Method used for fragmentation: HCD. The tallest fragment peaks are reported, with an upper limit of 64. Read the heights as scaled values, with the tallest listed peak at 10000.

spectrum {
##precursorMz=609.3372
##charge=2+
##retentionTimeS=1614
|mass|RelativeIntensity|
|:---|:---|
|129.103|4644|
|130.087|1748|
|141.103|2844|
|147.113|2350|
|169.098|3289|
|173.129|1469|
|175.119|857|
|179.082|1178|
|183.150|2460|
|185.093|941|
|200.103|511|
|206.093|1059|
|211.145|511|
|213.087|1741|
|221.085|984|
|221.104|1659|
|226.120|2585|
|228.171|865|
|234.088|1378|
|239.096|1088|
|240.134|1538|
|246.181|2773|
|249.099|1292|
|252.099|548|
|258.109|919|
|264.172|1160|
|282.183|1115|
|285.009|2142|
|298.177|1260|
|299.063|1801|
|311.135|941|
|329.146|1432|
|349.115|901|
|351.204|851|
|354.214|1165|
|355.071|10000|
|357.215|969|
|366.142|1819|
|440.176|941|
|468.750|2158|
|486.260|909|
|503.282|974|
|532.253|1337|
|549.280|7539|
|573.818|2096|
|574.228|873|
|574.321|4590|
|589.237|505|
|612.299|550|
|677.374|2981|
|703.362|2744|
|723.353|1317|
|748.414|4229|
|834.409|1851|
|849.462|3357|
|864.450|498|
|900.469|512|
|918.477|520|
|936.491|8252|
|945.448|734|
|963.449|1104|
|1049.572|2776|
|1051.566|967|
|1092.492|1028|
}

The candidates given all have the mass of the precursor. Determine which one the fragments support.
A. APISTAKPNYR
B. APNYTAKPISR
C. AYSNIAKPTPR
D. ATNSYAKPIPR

A, sequence APISTAKPNYR. b and y ions that find a matching peak: 11 for A, 4 for B, 2 for C and 2 for D.

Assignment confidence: 99%
Assigned peaks:
y(1) 175.119
y(4) 549.280
y(5) 677.374
y(6) 748.414
y(7) 849.462
y(8) 936.491
y(8)^2+ 468.750
y(9) 1049.572
y(10)^2+ 573.818
b(2) 169.098
b(3) 282.183
y(4)-NH3 532.253
y(8)-H2O 918.477
b(3)-H2O 264.172
b(4)-H2O 351.204
a(2) 141.103
internal-PIS 298.177